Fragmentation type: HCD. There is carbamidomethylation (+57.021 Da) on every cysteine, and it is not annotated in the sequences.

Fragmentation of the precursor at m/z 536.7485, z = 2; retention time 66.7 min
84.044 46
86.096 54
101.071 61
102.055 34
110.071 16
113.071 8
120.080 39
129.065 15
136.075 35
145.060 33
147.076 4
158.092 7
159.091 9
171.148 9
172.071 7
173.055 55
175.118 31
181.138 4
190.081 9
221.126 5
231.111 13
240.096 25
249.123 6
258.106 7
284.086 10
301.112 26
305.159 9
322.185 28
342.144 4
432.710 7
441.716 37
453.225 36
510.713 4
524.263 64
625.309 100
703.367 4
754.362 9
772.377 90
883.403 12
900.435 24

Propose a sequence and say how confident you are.
[+43.0058]-EQFTAMFR - 99%

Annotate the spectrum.
84.044 Imm-E-H2O
101.071 Imm-Q
102.055 Imm-E
120.080 Imm-F
145.060 a(1)
158.092 y(1)-NH3
173.055 b(1)
175.118 y(1)
221.126 FT-CO internal
231.111 FT-H2O internal
249.123 FT internal
284.086 b(2)-NH3
301.112 b(2)
305.159 y(2)-NH3
322.185 y(2)
441.716 y(7)-H2O++
453.225 y(3)
524.263 y(4)
625.309 y(5)
754.362 y(6)-H2O
772.377 y(6)
883.403 y(7)-NH3
900.435 y(7)